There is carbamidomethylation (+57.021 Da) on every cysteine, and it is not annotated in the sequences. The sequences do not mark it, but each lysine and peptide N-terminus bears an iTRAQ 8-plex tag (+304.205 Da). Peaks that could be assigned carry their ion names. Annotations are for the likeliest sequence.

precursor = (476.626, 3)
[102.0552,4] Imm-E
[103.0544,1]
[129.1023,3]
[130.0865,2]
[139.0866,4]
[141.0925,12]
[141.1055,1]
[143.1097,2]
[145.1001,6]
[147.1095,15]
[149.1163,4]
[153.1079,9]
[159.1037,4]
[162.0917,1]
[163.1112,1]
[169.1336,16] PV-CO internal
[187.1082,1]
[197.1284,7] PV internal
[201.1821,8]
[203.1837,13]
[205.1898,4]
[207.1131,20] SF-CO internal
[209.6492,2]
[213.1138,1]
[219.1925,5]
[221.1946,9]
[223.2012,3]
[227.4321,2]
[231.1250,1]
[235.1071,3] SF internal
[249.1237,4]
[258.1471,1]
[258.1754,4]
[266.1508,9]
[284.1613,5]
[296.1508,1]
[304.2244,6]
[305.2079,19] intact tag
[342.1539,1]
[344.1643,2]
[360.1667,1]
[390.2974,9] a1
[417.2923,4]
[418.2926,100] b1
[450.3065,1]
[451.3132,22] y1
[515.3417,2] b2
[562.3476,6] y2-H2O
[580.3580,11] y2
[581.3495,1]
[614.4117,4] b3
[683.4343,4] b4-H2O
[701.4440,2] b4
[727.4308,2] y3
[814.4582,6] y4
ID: IPVSFEK (prob. 99%)
Chemical formula: C53[13C]14H110N14[15N]2O17
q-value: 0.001
Neutral mass: 1426.856 Da
Residues whose order the peaks leave open: none

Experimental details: The sample under study is from Capra hircus. Sample conditions: strain: Anhui white goat; material: ovary; itraq mix: prepubertal and pubertal ovaries. Cleavage enzyme: trypsin. Instrument used: Q Exactive HF.